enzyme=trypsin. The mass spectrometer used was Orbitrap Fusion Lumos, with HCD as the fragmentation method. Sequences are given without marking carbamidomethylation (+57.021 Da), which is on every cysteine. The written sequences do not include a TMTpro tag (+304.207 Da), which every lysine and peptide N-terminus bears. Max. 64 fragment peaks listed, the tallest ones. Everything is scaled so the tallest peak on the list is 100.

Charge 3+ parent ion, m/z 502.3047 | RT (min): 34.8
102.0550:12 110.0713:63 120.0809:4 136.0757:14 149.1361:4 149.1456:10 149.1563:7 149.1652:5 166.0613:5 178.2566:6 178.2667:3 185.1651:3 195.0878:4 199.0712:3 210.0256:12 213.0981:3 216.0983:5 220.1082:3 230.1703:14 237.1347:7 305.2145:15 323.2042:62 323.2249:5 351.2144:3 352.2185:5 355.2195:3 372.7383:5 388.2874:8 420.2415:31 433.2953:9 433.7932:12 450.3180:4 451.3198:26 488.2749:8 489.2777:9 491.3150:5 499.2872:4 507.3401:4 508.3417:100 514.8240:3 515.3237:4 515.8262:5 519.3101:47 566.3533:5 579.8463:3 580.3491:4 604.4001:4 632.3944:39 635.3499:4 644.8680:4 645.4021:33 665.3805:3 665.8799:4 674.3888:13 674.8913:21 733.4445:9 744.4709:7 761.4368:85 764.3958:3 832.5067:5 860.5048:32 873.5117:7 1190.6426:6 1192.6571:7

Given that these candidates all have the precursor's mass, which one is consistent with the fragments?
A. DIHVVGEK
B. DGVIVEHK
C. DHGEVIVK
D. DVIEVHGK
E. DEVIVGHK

Result: D, DVIEVHGK. In terms of matched b and y ions, the counts are 2 for A, 3 for B, 2 for C, 13 for D and 8 for E.

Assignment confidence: 0.99
Peak assignments: y2 at 508.3417; b4 at 761.4368; immonium H at 110.0713; y3++ at 323.2042; b2 at 519.3101; b3 at 632.3944; y3 at 645.4021; b5 at 860.5048; b1 at 420.2415; y1 at 451.3198; whole tag at 305.2145; immonium E at 102.0550; a4 at 733.4445; y5 at 873.5117; int VH at 237.1347; y4 at 744.4709; a5 at 832.5067; y4++ at 372.7383; a2 at 491.3150; a3 at 604.4001; int HG at 195.0878; b6++ at 499.2872